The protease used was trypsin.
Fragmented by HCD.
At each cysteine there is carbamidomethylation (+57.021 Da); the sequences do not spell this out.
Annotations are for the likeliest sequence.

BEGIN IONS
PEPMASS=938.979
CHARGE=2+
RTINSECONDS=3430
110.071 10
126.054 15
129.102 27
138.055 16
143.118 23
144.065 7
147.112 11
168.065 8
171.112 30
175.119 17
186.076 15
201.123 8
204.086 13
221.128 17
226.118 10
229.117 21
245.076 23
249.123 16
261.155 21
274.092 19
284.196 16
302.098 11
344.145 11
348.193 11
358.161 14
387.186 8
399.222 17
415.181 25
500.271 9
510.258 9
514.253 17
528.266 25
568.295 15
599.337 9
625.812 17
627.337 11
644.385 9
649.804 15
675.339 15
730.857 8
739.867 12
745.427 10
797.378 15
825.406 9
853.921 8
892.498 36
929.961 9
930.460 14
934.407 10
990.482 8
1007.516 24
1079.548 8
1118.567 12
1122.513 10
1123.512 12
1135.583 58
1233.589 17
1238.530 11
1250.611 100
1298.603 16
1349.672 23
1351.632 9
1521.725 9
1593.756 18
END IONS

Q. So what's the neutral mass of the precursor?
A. M = (m/z − 1.00728) × 2 = 1875.943 Da.

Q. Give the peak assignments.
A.
- 129.102: y1-H2O
- 143.118: a2
- 147.112: y1
- 171.112: b2
- 201.123: int ID-CO
- 221.128: int FT-CO
- 229.117: int ID
- 245.076: int DE
- 249.123: int FT
- 261.155: y2
- 284.196: b3
- 344.145: int DEV
- 358.161: int IDE
- 399.222: b4
- 500.271: a5
- 510.258: b5-H2O
- 528.266: b5
- 568.295: y9++
- 599.337: a6
- 625.812: y10++
- 627.337: b6
- 644.385: y5
- 675.339: y11++
- 730.857: y12-H2O++
- 739.867: y12++
- 745.427: y6
- 797.378: y13++
- 853.921: y14++
- 892.498: y7
- 929.961: precursor-H2O++
- 930.460: precursor-NH3++
- 1007.516: y8
- 1118.567: y9-NH3
- 1135.583: y9
- 1233.589: y10-NH3
- 1250.611: y10
- 1349.672: y11
- 1593.756: y13

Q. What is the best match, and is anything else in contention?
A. GLIDEVN(+0.98)QDFTNRINK
Reliability: 90%

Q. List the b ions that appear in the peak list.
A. b2, b3, b4, b5 and b6.

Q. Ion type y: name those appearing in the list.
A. y1, y2, y5, y6, y7, y8, y9, y10, y11, y12, y13 and y14.